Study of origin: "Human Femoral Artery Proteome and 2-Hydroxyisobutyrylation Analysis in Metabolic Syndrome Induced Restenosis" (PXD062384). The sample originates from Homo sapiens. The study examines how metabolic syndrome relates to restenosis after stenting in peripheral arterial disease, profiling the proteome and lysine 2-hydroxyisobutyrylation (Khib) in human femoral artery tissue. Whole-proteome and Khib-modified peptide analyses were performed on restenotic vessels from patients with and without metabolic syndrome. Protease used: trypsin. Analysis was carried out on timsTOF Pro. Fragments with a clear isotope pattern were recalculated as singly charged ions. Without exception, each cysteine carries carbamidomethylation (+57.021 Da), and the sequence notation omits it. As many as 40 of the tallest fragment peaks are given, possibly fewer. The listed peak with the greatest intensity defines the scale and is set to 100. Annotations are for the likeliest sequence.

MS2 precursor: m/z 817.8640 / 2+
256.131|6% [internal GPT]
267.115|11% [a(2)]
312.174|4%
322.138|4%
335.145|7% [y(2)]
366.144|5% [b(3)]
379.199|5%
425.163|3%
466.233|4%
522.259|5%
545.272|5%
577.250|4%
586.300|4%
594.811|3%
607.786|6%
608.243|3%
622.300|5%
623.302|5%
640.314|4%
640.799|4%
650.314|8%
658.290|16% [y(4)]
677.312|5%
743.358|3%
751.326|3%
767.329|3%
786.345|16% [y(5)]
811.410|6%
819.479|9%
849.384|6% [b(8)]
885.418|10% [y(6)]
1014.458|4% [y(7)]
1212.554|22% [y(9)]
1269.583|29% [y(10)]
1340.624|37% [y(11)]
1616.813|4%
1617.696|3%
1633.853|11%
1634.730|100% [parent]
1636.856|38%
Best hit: MYAGPTEVQWHCR (0.99)
Mods: only the fixed ones
Formula: C71H103N21O20S2
Monoisotopic mass: 1633.7130 Da
Error: +0.3 ppm
Share of listed intensity explained: 62%
Bond coverage: 8 of 12
Source protein: Bifunctional 3'-phosphoadenosine 5'-phosphosulfate synthase 1 (PAPSS1, O43252)
Location: 496-508
Protein's organism: Homo sapiens
Measured neutral mass: 1633.713 Da
Peptide ends: one end was not made by the enzyme
Residues the ladder does not order: M1-Y2, P5-T6, W10-H11, C12-R13